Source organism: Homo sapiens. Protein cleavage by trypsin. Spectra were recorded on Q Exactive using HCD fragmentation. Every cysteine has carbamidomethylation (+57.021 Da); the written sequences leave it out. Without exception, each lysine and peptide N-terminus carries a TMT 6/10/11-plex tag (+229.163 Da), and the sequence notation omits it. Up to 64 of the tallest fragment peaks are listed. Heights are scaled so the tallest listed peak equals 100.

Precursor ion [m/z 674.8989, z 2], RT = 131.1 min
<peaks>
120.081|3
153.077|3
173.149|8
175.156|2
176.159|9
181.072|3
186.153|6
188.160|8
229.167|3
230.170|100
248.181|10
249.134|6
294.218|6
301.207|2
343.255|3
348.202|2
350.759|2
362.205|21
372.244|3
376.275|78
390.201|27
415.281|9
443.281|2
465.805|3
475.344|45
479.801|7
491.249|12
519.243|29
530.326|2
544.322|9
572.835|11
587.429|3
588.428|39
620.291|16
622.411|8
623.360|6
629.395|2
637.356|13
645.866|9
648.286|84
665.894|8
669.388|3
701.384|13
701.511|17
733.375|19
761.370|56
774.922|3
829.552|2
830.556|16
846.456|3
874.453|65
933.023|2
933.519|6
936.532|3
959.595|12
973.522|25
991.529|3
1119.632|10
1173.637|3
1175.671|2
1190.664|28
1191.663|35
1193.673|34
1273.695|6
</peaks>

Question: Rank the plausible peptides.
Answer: CEEILVK (near certain)

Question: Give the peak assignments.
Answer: 230.170 is cleaved tag | 362.205 is a1 | 376.275 is y1 | 390.201 is b1 | 475.344 is y2 | 491.249 is a2 | 519.243 is b2 | 588.428 is y3 | 620.291 is a3 | 648.286 is b3 | 665.894 is precursor-18^2+ | 701.511 is y4 | 733.375 is a4 | 761.370 is b4 | 830.556 is y5 | 846.456 is a5 | 874.453 is b5 | 959.595 is y6 | 973.522 is b6

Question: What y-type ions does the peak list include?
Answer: y1, y2, y3, y4, y5 and y6.

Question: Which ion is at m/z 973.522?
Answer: m/z 973.522 represents b6, namely the first 6 residues (CEEILV), charge 1+.

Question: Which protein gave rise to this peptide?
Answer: Filamin-A (FLNA, P21333), residues 2601 to 2607.

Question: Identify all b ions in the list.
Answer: b1, b2, b3, b4, b5 and b6.